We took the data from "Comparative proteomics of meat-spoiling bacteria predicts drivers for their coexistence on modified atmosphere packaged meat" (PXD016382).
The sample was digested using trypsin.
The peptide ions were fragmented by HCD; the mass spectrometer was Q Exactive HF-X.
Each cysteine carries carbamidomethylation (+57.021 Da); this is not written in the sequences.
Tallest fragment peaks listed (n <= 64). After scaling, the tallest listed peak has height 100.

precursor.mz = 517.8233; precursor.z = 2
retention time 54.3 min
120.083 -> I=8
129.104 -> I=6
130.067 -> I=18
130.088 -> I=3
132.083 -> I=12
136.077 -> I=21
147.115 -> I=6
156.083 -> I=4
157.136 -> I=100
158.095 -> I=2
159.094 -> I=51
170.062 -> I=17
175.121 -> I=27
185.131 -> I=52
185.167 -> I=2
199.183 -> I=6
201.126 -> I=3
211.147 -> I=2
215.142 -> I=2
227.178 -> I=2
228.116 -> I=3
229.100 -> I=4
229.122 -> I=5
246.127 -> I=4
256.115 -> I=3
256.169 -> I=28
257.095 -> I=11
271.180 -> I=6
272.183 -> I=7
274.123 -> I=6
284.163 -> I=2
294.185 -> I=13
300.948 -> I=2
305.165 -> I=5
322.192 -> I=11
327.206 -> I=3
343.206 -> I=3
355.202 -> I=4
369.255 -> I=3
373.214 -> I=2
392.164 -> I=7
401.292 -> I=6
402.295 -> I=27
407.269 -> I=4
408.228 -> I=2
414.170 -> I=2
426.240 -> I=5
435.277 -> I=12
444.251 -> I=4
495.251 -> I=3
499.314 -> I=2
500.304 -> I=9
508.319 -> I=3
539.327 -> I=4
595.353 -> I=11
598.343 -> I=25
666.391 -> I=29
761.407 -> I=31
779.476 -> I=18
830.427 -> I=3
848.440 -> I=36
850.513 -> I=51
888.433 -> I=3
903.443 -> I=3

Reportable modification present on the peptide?
No, none.

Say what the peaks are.
147.115 is y1 | 294.185 is y2 | 407.269 is y3 | 508.319 is y4 | 595.353 is y5 | 666.391 is y6 | 779.476 is y7 | 850.513 is y8 | 185.131 is b2 | 256.169 is b3 | 369.255 is b4 | 129.104 is y1-H2O | 130.088 is y1-NH3 | 157.136 is a2 | 215.142 is int TI | 373.214 is int LAST | 120.083 is Imm-F

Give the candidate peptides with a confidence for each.
AIALASTIFK
Reliability: 0.99

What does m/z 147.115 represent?
m/z 147.115 represents y1, namely the last residue (K), charge 1+.

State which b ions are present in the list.
b2, b3 and b4.

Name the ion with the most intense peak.
Assignment for m/z 157.136: a2, i.e. the first 2 residues (AI), charge 1+, minus CO.